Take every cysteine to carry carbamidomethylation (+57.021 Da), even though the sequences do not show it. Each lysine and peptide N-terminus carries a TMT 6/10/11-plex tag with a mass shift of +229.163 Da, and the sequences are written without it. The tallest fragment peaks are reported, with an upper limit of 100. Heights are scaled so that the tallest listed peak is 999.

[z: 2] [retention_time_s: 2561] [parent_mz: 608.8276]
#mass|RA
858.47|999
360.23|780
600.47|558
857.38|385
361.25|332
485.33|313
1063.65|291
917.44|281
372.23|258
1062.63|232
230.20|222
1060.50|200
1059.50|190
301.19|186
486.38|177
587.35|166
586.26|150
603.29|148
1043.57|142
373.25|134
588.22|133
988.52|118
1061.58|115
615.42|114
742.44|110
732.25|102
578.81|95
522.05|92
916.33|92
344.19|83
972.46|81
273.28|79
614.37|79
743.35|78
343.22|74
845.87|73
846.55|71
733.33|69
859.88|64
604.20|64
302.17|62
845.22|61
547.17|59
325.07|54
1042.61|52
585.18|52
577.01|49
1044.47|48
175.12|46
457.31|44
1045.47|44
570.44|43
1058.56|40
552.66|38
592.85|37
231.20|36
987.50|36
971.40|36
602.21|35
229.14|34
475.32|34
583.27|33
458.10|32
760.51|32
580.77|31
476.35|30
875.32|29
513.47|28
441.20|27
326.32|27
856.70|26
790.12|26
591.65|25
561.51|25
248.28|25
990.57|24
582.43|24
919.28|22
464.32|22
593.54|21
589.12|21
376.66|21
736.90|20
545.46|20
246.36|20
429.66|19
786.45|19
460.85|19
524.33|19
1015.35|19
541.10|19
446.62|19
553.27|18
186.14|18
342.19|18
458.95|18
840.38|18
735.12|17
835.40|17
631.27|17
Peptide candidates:
1. AALEQDNAR: 99%
Modified residues: only the fixed ones
Chemical formula: C47[13C]4H86N15[15N]O18
Calculated mass: 1215.6411 Da
Precursor error: -0.3 ppm
Matched intensity: 32%
Cleavages seen: 7 of 8
Source protein: Charged multivesicular body protein 4b (PAPYR_754, A0ABQ8UWB9)
Residues: 40-48
Protein's organism: Paratrimastix pyriformis
Observed mass: 1215.641 Da
Interpreted peaks: y1 175.12, y3 360.23, y4 475.32, y5 603.29, y6 732.25, y8 916.33, b1 301.19, b2 372.23, b3 485.33, b4 614.37, b5 742.44, b6 857.38, b8 1042.61, y3-H2O 342.19, y3-NH3 343.22, y5-H2O 585.18, y5-NH3 586.26, a1 273.28, a2 344.19, y5 isotope 604.20

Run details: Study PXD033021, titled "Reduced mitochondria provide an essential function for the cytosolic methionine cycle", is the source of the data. The origin of the sample is Paratrimastix pyriformis. Recorded for this sample: material: cells; tmt channels: differential centrifugation subcellular fractions (LOPIT). Digestion enzyme: trypsin. Peptides were fragmented with CID and the spectra were recorded on Orbitrap Fusion. Fragment m/z values are accurate only to about 0.5.